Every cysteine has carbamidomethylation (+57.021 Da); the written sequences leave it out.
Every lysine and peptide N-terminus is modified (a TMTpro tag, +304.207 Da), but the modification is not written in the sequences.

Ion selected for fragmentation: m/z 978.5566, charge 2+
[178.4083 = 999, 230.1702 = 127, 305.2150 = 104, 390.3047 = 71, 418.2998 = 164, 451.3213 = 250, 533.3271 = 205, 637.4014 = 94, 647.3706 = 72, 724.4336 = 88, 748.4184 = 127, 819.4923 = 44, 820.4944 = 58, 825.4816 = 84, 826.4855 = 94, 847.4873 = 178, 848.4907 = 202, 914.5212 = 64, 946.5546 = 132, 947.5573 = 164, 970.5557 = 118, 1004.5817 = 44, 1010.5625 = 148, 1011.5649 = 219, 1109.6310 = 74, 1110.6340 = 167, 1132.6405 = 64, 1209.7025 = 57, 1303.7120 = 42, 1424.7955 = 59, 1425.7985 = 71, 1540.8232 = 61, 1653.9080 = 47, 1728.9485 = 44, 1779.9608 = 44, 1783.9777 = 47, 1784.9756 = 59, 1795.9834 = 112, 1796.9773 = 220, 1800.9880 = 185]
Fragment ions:
451.3213: y1 +K
637.4014: y2 +W
724.4336: y3 +S
825.4816: y4 +T
1010.5625: y6 +GQ
1109.6310: y7 +V
418.2998: b1 +L
533.3271: b2 +D
647.3706: b3 +N
748.4184: b4 +T
847.4873: b5 +V
946.5546: b6 +V
390.3047: a1
819.4923: a5
305.2150: intact tag
Peptide candidates:
1) LDNTVVGQTSWK - 99%
Mods: only the fixed ones
Theoretical neutral mass: 1955.0973 Da
Bonds covered: 10 of 11
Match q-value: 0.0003
Measured neutral mass: 1955.099 Da

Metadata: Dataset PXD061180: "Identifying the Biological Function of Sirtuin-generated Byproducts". Species: Homo sapiens. Recorded for this sample: strain: HCT116; material: cell lysate; extract: soluble fraction after 48-58 °C heat gradient; multiplexed treatments: water control, O-acetyl-ADP-ribose, ADP-ribose, nicotinamide, NAD, AMP (1 mM each). The digesting enzyme was trypsin. Measured on Orbitrap Fusion Lumos (HCD).